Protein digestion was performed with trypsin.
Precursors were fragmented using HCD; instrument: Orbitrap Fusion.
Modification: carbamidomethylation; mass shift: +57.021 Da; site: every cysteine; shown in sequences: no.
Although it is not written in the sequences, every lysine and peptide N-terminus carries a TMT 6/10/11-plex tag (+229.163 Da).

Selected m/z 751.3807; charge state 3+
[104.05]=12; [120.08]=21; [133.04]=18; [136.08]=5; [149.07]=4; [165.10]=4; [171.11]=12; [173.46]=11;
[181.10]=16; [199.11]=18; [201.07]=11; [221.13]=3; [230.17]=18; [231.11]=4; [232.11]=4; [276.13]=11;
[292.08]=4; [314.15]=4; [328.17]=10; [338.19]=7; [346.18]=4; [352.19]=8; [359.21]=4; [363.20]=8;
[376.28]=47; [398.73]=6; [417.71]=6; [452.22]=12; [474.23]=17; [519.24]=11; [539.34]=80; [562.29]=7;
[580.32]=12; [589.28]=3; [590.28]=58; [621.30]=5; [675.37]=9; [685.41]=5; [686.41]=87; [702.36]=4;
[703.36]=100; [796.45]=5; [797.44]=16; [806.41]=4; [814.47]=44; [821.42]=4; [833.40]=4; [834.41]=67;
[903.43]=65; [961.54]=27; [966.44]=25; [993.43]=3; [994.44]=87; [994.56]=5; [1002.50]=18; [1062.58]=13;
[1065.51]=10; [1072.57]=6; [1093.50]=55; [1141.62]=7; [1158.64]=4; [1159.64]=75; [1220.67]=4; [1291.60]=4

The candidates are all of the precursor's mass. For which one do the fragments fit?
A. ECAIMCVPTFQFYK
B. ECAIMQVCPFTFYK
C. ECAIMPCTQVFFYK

Answer A: ECAIMCVPTFQFYK.

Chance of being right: 0.99
Peak identities:
703.36	b4+
686.41	y3+
994.44	b6+
539.34	y2+
1159.64	y7+
834.41	b5+
590.28	b3+
1093.50	b7+
376.28	y1+
814.47	y4+
961.54	y5+
966.44	a6+
120.08	immonium F
133.04	immonium C(cam)
230.17	cleaved tag
199.11	int(PT)
474.23	int(PTFQ)
797.44	y4-NH3+
181.10	int(PT-H2O)
1062.58	y6+
580.32	y7++
171.11	int(PT-CO)
104.05	immonium M
519.24	b2+
276.13	int(FQ)
1065.51	a7+
328.17	int(PTF-H2O)
675.37	a4+
1141.62	y7-H2O+
562.29	a3+
136.08	immonium Y
796.45	y4-H2O+
621.30	int(PTFQF)
359.21	b1+
806.41	a5+
346.18	int(PTF)
292.08	int(MC)
1291.60	b9+